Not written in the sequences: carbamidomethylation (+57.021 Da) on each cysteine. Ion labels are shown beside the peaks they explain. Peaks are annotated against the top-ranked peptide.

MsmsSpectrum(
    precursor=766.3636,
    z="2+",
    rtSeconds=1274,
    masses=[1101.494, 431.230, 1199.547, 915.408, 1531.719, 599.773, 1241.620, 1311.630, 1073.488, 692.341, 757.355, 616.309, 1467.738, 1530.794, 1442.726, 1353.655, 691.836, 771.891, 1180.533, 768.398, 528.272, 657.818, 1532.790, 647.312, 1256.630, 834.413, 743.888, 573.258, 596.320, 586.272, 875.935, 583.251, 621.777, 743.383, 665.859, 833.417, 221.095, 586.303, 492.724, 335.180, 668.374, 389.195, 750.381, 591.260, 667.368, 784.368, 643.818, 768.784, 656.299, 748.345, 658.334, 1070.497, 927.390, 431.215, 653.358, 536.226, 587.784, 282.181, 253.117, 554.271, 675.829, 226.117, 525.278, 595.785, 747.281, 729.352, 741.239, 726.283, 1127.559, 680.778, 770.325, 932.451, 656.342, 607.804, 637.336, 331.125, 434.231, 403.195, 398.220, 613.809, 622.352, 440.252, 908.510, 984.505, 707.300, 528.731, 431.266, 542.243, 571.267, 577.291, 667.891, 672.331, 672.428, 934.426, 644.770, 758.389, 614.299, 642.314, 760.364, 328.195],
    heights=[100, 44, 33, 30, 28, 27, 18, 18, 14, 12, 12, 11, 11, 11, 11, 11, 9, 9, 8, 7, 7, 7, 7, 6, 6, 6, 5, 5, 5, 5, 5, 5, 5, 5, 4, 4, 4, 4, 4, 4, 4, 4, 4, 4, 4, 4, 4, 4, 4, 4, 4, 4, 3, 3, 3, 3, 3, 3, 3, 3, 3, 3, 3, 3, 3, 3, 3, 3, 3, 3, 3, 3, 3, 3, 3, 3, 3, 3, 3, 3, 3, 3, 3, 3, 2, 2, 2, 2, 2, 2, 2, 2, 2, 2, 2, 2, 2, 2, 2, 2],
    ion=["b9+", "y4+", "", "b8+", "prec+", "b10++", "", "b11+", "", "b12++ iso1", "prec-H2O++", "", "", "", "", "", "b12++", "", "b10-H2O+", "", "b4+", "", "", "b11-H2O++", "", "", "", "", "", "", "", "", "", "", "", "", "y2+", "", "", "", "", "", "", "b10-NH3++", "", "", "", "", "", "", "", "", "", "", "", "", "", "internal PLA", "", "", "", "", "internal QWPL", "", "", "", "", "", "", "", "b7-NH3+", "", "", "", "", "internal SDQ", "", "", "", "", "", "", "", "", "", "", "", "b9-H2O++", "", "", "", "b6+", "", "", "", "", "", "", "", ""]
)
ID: REEIGSDQWPLAM 99%
Modifications: none
Error: -0.7 ppm
Backbone bonds with an ion: 7 of 12
Protein match: Uncharacterized protein (Amuc_1272, B2URL2)
Position in protein: 27-39
Organism: Akkermansia muciniphila
Observed mass: 1530.713 Da
Termini: one end was not made by the enzyme
Order not fixed by the main ion series: R1-I4, G5-S6, D7-Q8

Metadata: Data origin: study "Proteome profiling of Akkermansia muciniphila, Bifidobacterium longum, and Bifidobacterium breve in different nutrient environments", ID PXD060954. Sample species: Akkermansia muciniphila ATCC BAA-835. Recorded for this sample: strain: ATCC BAA-835; treatment: monoculture; medium: BHI base medium; material: cell pellet; time: 24 h. For digestion, trypsin was used. The peptides were measured on timsTOF Pro.